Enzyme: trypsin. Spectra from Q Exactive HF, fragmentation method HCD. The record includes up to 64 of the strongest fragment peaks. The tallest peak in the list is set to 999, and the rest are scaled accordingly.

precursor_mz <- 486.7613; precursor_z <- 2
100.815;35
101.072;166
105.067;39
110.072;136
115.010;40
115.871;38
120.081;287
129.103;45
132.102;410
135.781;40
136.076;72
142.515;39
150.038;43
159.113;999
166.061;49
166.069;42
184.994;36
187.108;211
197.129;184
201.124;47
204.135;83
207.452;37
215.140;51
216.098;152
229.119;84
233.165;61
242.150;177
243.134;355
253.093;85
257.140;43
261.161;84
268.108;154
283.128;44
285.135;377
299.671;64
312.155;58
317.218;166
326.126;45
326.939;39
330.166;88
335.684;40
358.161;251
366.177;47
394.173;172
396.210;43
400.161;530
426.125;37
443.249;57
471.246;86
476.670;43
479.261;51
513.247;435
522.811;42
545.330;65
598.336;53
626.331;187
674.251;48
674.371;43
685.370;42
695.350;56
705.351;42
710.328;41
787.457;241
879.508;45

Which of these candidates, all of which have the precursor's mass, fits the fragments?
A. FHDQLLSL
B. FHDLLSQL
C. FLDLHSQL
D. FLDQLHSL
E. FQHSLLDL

Candidate B, FHDLLSQL. The b and y ion matches total 3 for A, 5 for B, 3 for C, 2 for D and 1 for E.

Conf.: 98%
Matched peaks: 101.072 Imm-Q, 110.072 Imm-H, 120.081 Imm-F, 132.102 y1, 242.150 y2-H2O, 243.134 y2-NH3, 257.140 a2, 285.135 b2, 330.166 y3-NH3, 366.177 internal-HDL, 400.161 b3, 443.249 y4-NH3, 479.261 internal-HDLL, 513.247 b4, 598.336 a5, 626.331 b5, 695.350 b6-H2O